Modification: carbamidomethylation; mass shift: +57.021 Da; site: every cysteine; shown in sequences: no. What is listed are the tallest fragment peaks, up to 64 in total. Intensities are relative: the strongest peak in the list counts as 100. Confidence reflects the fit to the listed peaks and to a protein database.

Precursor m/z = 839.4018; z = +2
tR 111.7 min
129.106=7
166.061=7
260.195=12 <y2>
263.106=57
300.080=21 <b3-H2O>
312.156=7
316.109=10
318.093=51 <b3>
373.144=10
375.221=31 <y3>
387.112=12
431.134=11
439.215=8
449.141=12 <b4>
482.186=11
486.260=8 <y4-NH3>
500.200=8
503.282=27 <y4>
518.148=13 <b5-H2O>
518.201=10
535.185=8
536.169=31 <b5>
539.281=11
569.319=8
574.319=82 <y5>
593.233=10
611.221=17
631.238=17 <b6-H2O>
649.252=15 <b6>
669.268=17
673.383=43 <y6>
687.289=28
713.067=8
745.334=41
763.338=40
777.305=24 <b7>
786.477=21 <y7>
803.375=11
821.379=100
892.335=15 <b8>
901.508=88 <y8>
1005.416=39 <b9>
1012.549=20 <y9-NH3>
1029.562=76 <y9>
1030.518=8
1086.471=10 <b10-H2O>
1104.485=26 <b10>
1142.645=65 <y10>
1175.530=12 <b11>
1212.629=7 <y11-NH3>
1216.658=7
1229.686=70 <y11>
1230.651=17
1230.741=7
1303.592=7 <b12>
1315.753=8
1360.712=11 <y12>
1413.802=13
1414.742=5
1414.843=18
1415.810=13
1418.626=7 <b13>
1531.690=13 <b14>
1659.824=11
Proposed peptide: DSDMSLQDIVAQDIK (prob. 0.99)
Mods: none; Molecular formula: C69H116N18O28S; Theoretical neutral mass: 1676.7927 Da; Precursor mass error: -2.2 ppm; Backbone bonds with an ion: 12 of 14; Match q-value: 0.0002; Observed mass: 1676.789 Da; Stretches of unproven order: D1-D3

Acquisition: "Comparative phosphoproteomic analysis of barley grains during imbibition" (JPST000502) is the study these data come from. Experimental condition: organism: Hordeum vulgare; strain: Golden Promise; material: embryo; extract: phosphopeptide enrichment (HAMMOC, titania). Digestion: trypsin. The instrument used was TripleTOF 5600.